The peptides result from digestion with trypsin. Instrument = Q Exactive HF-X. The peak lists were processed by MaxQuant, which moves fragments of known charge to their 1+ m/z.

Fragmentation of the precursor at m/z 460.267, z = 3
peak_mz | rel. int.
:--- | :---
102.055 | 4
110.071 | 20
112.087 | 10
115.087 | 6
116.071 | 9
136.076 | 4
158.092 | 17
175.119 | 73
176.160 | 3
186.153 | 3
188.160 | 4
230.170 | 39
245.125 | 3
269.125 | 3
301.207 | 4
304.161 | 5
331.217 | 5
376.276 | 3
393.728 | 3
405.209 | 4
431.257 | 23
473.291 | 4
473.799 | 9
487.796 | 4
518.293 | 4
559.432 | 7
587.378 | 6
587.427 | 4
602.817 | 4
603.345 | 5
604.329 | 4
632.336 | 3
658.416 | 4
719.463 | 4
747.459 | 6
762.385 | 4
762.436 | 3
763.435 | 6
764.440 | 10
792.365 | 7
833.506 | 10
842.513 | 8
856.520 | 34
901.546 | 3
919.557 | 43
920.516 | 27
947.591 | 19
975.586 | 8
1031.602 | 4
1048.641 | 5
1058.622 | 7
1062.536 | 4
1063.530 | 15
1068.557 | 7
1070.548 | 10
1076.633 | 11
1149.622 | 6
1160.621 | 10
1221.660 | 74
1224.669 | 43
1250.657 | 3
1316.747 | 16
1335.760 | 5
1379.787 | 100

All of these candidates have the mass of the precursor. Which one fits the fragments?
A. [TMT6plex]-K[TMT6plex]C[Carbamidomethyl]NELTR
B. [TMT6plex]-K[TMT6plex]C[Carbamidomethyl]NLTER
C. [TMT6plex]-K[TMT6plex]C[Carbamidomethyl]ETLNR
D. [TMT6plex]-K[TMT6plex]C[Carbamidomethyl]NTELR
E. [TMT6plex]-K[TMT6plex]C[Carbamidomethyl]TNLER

B
Per candidate, the matched b and y ions number 7 for A, 10 for B, 5 for C, 7 for D and 6 for E.

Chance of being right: 0.99
Ion assignments: [(175.119, "y1"), (304.161, "y2"), (405.209, "y3"), (518.293, "y4"), (632.336, "y5"), (792.365, "y6"), (587.427, "b1"), (747.459, "b2"), (431.257, "b3++"), (487.796, "b4++"), (158.092, "y1-NH3"), (559.432, "a1"), (719.463, "a2"), (833.506, "a3"), (102.055, "imm. E"), (112.087, "imm. R-NH3"), (230.170, "intact tag")]